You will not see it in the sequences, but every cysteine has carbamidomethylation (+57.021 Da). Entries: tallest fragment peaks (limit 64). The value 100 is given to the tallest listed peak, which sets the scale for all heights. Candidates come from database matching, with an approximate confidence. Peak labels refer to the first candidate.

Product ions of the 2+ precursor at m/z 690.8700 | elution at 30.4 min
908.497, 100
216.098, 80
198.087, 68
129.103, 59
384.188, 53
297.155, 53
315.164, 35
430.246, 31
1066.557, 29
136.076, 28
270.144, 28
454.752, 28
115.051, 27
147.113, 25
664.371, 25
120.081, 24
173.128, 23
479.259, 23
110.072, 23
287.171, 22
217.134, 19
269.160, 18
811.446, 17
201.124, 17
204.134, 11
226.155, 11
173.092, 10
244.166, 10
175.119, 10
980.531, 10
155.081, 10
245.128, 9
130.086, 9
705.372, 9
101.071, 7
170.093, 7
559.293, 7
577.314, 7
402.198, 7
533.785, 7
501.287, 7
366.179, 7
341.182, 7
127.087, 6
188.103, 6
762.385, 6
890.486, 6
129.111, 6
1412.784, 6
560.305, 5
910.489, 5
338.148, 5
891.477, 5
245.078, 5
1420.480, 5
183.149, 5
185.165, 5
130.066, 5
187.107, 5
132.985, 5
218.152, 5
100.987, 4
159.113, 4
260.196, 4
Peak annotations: 147.11 (y1) | 204.13 (y2) | 479.26 (y4) | 664.37 (y6) | 811.45 (y7) | 908.50 (y8) | 454.75 (y8^2) | 1066.56 (y10) | 533.79 (y10^2) | 115.05 (b1) | 216.10 (b2) | 315.16 (b3) | 402.20 (b4) | 129.10 (y1-18) | 130.09 (y1-17) | 187.11 (y2-17) | 891.48 (y8-17) | 198.09 (b2-18) | 297.16 (b3-18) | 384.19 (b4-18) | 188.10 (a2) | 287.17 (a3) | 173.13 (internal-TV-28) | 201.12 (internal-TV) | 217.13 (internal-PF-28) | 245.13 (internal-PF) | 430.25 (internal-PFGK) | 577.31 (internal-PFGKF) | 705.37 (internal-PFGKFQ) | 101.07 (imm(Q)) | 120.08 (imm(F))
Proposed peptides:
#1 (+43.01)-ATVSAPFGKFQGK (99%)
PTMs: carbamylation on the N-terminus
Formula: C63H97N17O18
Matched intensity: 75%
Species: Homo sapiens
Measured neutral mass: 1379.725 Da
Order not shown by the fragments: G8-K9, F10-Q11

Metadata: Sample origin: Homo sapiens. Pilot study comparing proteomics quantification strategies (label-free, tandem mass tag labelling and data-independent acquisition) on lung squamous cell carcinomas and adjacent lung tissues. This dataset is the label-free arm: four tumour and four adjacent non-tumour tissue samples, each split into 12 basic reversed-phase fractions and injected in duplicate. Sample details: material: lung tissue; clinical group: lung squamous cell carcinoma tumor; method: label-free LC-MS/MS, Q Exactive, basic reversed-phase fractionation; fraction: bRPLC fraction 01. The digestion used trypsin. Ion dissociation was performed by HCD.